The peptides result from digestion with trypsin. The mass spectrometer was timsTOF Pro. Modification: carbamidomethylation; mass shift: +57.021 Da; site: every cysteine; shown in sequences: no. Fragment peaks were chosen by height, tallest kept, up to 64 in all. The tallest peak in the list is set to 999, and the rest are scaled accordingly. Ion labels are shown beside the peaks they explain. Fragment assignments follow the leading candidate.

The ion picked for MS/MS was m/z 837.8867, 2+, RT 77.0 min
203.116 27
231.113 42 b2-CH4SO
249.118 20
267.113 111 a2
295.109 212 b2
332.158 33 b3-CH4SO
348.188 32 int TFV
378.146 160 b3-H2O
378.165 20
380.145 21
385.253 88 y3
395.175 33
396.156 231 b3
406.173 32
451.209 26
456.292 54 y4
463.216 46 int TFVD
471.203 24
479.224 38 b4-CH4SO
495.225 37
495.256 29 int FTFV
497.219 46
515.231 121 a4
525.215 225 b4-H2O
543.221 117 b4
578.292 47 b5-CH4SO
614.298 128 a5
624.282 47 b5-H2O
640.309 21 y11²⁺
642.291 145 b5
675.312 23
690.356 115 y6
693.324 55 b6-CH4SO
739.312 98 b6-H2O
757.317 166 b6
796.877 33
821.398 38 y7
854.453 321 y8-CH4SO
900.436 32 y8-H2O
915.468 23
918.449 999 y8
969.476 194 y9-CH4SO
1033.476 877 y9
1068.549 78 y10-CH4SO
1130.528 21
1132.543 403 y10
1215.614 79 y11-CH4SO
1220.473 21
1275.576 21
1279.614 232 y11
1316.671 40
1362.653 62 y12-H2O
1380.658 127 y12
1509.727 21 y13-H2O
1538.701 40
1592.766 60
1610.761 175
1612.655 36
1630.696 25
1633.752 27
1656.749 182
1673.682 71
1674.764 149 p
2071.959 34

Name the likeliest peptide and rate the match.
M(ox)FTFVDPMSM(ox)APLR
Match confidence: 98%

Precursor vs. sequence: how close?
Calculation gives m/z 837.8881, hence an error of -1.6 ppm.

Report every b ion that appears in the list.
b2, b3, b4, b5 and b6.

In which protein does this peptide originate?
Zona pellucida sperm-binding protein 4 (zp2.3, A0A8C7Q282, Oncorhynchus mykiss), residues 450 to 463 (not unique: other genes encoding it, 3).